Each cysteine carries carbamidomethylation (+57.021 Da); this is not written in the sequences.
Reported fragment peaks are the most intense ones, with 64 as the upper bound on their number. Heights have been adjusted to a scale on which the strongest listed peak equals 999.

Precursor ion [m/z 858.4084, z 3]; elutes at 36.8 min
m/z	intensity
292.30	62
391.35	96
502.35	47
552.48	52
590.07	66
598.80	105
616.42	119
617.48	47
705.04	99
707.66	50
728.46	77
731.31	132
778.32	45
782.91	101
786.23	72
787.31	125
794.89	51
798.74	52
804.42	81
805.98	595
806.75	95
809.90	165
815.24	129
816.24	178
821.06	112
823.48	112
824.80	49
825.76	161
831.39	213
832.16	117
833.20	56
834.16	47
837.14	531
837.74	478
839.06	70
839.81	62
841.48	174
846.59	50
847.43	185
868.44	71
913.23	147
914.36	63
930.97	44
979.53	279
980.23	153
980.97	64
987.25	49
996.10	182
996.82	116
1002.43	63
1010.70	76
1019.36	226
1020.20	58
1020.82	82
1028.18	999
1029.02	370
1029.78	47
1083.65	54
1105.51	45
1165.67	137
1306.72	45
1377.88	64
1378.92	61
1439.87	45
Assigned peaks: b3 391.35; y10^2 598.80; b5 616.42; y12^2 705.04; y6 731.31; y19^3 782.91; b20^3 809.90; y20^3 821.06; y7 868.44; b15-H2O^2 913.23; b8 1002.43; y17^2 1028.18; y9 1083.65; b9 1165.67; b11 1377.88; b11 iso1 1378.92
Call: LNYKPQEEYPDLSKHNN(deam)HM(ox)AK
ID confidence: 0.50
Other possibilities: LNYKPQEEYPDLSKHN(deam)NHM(ox)AK, probability 0.45

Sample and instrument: Species: Mus musculus. Sample details: strain: C57BL/6J; material: soleus muscle; treatment: hypergravity. Digestion: trypsin. Run on LTQ Orbitrap Elite. Fragments were measured at unit resolution, so match them within 0.5 m/z.